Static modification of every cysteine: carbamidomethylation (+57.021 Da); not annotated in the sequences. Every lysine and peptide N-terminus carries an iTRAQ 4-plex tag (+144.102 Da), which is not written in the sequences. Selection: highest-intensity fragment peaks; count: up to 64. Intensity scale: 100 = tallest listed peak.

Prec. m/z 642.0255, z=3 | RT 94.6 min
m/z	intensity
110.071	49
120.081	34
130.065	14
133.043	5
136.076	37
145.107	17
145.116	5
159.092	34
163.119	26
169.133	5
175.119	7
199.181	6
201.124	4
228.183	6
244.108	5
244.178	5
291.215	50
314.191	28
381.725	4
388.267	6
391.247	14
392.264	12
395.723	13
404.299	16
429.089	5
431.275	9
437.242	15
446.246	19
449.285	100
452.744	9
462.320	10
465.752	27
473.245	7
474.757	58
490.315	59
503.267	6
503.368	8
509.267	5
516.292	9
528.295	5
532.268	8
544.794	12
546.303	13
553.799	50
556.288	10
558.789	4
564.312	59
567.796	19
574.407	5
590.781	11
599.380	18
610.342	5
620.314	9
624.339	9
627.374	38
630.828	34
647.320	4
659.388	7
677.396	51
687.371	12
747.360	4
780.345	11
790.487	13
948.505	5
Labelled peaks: 291.215 y1 +K | 392.264 y2 +T | 449.285 y3 +G | 564.312 y4 +D | 677.396 y5 +L | 790.487 y6 +L | 244.178 b1 +V | 391.247 b2 +F | 490.315 b3 +V | 627.374 b4 +H | 314.191 b4++ | 395.723 b5++ +Y | 446.246 b6++ +T | 948.505 b7 +G | 474.757 b7++ | 567.796 b8++ +W | 624.339 b9++ +L | 431.275 y3-H2O | 546.303 y4-H2O | 659.388 y5-H2O | 437.242 b6-H2O++ | 465.752 b7-H2O++ | 558.789 b8-H2O++ | 462.320 a3 | 599.380 a4 | 244.108 int(GW) | 110.071 imm(H) | 120.081 imm(F) | 136.076 imm(Y) | 159.092 imm(W)
Peptide call: VFVHYTGWLLDGTK (confidence 99%)
Chemical formula: C87[13C]6H138N20[15N]2O22
Calculated mass: 1923.0498 Da
Error: +2.5 ppm
Explained intensity: 70%
Bonds covered: 13 of 13
Protein match: Peptidyl-prolyl cis-trans isomerase FKBP4 (FKBP4, Q02790)
Location: 53-66
Organism: Homo sapiens
Neutral mass: 1923.055 Da
Residues whose order the peaks leave open: none

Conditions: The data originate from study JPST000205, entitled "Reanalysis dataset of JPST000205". Taxon: Homo sapiens. Experimental condition: strain: HCT116; material: cells; health: colorectal cancer; itraq mix: metastatic clone (116, 117) vs non-metastatic parent clone (114, 115). Proteolysis was carried out with trypsin. Acquired on LTQ Orbitrap Velos.